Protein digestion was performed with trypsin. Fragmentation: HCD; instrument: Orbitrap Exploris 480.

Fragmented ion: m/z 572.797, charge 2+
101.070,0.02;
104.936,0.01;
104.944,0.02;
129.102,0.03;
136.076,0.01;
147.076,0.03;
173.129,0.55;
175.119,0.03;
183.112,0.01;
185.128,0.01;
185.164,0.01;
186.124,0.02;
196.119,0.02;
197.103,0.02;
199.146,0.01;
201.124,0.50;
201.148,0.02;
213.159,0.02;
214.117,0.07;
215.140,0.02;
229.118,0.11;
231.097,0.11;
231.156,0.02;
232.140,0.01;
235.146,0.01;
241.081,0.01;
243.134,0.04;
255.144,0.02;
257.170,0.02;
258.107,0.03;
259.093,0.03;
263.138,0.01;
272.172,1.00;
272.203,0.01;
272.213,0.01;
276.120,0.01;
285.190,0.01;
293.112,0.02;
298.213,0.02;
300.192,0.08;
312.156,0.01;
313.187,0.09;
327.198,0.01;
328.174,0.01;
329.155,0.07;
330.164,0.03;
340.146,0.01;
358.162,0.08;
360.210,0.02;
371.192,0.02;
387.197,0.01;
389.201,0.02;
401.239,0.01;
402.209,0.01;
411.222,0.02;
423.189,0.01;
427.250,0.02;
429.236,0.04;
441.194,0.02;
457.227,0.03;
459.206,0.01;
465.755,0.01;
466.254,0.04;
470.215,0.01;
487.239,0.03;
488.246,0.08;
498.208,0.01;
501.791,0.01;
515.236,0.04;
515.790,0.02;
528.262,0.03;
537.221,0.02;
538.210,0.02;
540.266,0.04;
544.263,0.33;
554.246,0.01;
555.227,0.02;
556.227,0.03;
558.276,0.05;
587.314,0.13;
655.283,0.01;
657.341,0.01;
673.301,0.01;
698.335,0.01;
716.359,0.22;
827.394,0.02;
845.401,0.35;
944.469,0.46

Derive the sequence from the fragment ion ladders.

The precursor m/z of 572.797 at charge 2+ translates to a neutral mass of 1143.579 Da.

y ladder from the C-terminus, baseline water + proton = 19.018:
y1 175.119: +156.101 = R
y2 272.172: +97.053 = P
y3 387.197: +115.025 = D
y4 488.246: +101.049 = T
y5 587.314: +99.068 = V
y6 716.359: +129.045 = E
y7 845.401: +129.042 = E
y8 944.469: +99.068 = V
From the last y ion to the whole peptide (MH+): 200.12 = a gap that fits L/I + S, or T + V (order open)

b series, read from the N-terminus, beginning at a proton (1.007):
b2 201.124: +200.117 = a gap that fits L/I + S, or T + V (order open)
b3 300.192: +99.068 = V
b4 429.236: +129.044 = E
b5 558.276: +129.040 = E
b6 657.341: +99.065 = V

Together the steps give (200.117 Da)VEEVTDPR, with each open stretch written as its mass.

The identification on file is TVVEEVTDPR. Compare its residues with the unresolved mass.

200.117: TV, 200.116 by calculation
Its calculated mass is 1143.577 Da, and the precursor gives 1143.579.

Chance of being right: 99%
What each peak is: a2 at 173.129, y1 at 175.119, b2-H2O at 183.112, internal-VV at 199.146, b2 at 201.124, internal-VE at 229.118, internal-EE-CO at 231.097, internal-EE-H2O at 241.081, y2-NH3 at 255.144, internal-EE at 259.093, y2 at 272.172, b3 at 300.192, internal-EVT-H2O at 312.156, internal-EVT at 330.164, internal-VEE at 358.162, y3 at 387.197, a4 at 401.239, b4-H2O at 411.222, b4 at 429.236, internal-VVEE at 457.227, internal-EEVT at 459.206, y4 at 488.246, b5-H2O at 540.266, b5 at 558.276, y5 at 587.314, b6 at 657.341, y6 at 716.359, y7-H2O at 827.394, y7 at 845.401, y8 at 944.469